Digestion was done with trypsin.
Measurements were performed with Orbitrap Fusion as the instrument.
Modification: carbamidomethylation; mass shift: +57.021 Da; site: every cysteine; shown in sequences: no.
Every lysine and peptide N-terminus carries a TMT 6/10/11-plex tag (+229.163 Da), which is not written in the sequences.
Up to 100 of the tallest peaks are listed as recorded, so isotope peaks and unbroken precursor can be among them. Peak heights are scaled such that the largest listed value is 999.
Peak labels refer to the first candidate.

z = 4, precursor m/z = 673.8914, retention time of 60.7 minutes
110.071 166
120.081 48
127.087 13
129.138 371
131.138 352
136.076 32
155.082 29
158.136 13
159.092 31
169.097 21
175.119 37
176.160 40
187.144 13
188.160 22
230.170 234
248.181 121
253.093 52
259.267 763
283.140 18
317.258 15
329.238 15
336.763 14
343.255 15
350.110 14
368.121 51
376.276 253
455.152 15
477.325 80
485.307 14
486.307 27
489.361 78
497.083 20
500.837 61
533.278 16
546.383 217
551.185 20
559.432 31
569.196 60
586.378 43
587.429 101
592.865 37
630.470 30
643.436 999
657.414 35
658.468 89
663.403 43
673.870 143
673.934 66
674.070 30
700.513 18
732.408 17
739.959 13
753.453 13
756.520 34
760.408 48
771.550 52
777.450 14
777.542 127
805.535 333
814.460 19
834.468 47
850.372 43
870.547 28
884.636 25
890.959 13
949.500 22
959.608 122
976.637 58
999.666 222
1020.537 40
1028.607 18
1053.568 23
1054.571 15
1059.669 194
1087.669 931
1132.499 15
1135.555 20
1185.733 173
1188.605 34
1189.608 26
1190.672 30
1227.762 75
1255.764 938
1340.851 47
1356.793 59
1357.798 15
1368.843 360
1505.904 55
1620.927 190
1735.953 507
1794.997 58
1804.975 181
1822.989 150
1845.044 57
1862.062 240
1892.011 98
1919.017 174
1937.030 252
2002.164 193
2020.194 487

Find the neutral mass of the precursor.
2691.536 Da = 4 × (m/z − 1.00728).

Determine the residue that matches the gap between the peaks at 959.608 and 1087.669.
The spacing of 128.061 matches glutamine (Q), whose residue mass is 128.059.

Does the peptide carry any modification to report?
No modifications to list.

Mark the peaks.
| m/z | ion |
|---|---|
| 376.28 | y1 +K |
| 489.36 | y2 +L |
| 546.38 | y3 +G |
| 643.44 | y4 +P |
| 756.52 | y5 +I |
| 1053.57 | y18^2+ |
| 587.43 | b1 +K |
| 658.47 | b2 +A |
| 805.54 | b3 +F |
| 959.61 | b5 +PG |
| 1087.67 | b6 +Q |
| 592.87 | b7^2+ +P |
| 1255.76 | b8 +A |
| 1368.84 | b9 +I |
| 1505.90 | b10 +H |
| 753.45 | b10^2+ |
| 1620.93 | b11 +D |
| 1735.95 | b12 +D |
| 1822.99 | b13 +S |
| 1937.03 | b14 +N |
| 1804.98 | b13-H2O |
| 1919.02 | b14-H2O |
| 559.43 | a1 |
| 630.47 | a2 |
| 777.54 | a3 |
| 1059.67 | a6 |
| 1227.76 | a8 |
| 1340.85 | a9 |
| 1795.00 | a13 |
| 127.09 | int(PG-CO) |
| 155.08 | int(PG) |
| 169.10 | int(PA) |
| 253.09 | int(HD) |
| 283.14 | int(PGQ) |
| 368.12 | int(HDD) |
| 455.15 | int(HDDS) |
| 110.07 | H immonium |
| 120.08 | F immonium |
| 230.17 | intact tag |
| 129.14 | reporter ion |
| 131.14 | reporter ion |

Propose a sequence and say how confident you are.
{"KAFPGQPAIHDDSNIPGLK": "99%"}

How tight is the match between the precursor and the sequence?
Computed m/z 673.8902, giving +1.8 ppm error.

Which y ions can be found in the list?
y1, y2, y3, y4, y5 and y18.

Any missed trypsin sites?
It contains 1, located after K1.